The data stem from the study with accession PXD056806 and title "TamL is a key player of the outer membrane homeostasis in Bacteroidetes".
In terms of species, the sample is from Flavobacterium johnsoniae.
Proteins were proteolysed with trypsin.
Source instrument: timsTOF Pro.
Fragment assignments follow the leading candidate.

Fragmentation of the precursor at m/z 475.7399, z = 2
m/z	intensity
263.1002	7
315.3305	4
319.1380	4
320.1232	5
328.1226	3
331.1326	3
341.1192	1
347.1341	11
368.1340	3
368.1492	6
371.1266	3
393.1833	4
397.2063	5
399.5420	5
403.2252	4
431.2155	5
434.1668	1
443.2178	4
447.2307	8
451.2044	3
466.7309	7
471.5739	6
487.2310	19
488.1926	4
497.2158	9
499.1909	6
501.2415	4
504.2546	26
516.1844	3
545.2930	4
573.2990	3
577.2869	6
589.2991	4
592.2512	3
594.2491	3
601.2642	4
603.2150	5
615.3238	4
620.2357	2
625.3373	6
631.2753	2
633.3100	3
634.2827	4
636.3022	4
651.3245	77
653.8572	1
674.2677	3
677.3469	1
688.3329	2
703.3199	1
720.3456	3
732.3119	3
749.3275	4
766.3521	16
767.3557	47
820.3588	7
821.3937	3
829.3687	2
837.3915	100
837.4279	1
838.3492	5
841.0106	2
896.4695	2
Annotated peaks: y5 (651.3245), y6 +D (766.3521), y7 +A (837.3915), b4 (447.2307), b5 +G (504.2546), y4-NH3 (487.2310), y6-NH3 (749.3275), y7-NH3 (820.3588), b6-NH3 (601.2642), p-H2O^2 (466.7309), int(DFG) (320.1232), int(DFGN) (434.1668)
Peptide: IADFGNWK (confidence 0.99)
Theoretical neutral mass: 949.4658 Da; Intensity explained: 54%; Precursor neutral mass: 949.465 Da; Order taken from the database: N6-K8